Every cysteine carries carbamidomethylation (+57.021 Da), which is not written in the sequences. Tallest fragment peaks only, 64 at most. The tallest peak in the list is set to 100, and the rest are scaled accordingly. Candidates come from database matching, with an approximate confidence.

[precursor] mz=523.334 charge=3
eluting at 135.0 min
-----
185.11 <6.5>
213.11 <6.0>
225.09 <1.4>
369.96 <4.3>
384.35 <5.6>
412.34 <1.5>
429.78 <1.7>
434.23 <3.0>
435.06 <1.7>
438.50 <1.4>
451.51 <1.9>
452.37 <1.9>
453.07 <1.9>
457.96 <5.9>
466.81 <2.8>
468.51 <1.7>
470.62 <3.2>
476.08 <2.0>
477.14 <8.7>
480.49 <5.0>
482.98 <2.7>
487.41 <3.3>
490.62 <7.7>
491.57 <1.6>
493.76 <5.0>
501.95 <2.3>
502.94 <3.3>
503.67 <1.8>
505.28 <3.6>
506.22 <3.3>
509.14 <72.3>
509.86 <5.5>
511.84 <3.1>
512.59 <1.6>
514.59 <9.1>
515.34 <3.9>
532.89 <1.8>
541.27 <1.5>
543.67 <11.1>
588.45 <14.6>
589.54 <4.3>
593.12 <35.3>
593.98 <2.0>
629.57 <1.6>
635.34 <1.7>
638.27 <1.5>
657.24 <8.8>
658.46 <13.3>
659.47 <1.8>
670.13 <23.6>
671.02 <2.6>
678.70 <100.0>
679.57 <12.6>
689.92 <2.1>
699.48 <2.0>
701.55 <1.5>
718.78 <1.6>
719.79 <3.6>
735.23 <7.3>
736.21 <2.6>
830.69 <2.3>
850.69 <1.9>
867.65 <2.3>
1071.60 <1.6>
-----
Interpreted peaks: y5+ (487.41), y6+ +T (588.45), y8+ +EI (830.69), y9++ +R (493.76), y10++ +V (543.67), y11++ +V (593.12), y12++ +K(carb) (678.70), y13++ +I (735.23), b2+ +VI (213.11), b3+ +K(carb) (384.35), b6++ +VVR (369.96), b7+ +E (867.65), b7++ (434.23), a2+ (185.11), y6+ isotope (589.54)
Top candidate: VIK(carb)VVREITGLGLK (high, 85%)
Share of listed intensity explained: 45%
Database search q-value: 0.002
Source protein: Large ribosomal subunit protein bL12 (rplL, P02394)

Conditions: Derived from Bacillus subtilis subsp. subtilis str. 168. Experimental condition: strain: 168 trp+; material: cells; extract: Lys-C digest; method: LTQ Orbitrap Elite, CID. These are CID spectra. Low-resolution MS/MS; allow 0.5 m/z on fragment masses.